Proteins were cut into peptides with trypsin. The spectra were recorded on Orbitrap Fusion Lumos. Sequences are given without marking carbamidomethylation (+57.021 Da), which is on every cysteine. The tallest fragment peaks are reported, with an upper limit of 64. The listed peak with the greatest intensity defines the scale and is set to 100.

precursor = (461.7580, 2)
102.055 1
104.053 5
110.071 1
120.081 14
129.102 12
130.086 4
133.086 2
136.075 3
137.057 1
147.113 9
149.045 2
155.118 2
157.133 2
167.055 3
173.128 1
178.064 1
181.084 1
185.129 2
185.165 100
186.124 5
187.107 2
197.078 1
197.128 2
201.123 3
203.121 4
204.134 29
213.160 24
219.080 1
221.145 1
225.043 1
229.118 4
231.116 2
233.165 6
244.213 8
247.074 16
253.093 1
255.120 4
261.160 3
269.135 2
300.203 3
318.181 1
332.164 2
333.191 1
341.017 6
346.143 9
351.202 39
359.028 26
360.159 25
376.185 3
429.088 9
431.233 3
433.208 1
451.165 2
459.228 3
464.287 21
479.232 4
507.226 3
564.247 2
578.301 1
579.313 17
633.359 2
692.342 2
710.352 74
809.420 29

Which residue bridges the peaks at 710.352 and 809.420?
The gap is 99.068, which matches valine (V), residue mass 99.068.

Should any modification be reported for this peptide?
Negative.

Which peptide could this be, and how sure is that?
* IVMDLFGK (99%)

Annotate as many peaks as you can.
104.053 = immonium M, 120.081 = immonium F, 129.102 = y1-H2O, 130.086 = y1-NH3, 147.113 = y1, 185.165 = a2, 186.124 = y2-H2O, 187.107 = y2-NH3, 201.123 = DL-CO internal, 203.121 = VM-CO internal, 204.134 = y2, 213.160 = b2, 219.080 = MD-CO internal, 229.118 = DL internal, 231.116 = VM internal, 233.165 = LF-CO internal, 247.074 = MD internal, 261.160 = LF internal, 318.181 = LFG internal, 333.191 = y3-H2O, 346.143 = VMD internal, 351.202 = y3, 360.159 = MDL internal, 376.185 = DLF internal, 431.233 = a4, 433.208 = DLFG internal, 459.228 = b4, 464.287 = y4, 507.226 = MDLF internal, 579.313 = y5, 692.342 = y6-H2O, 710.352 = y6, 809.420 = y7

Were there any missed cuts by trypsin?
It has none.

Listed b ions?
b2 and b4.

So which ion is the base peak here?
The signal at m/z 185.165 is annotated a2: the first 2 residues (IV), charge 1+, minus CO.

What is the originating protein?
Peptidyl-prolyl cis-trans isomerase (EHI_128100, C4M525), residues 39 to 46.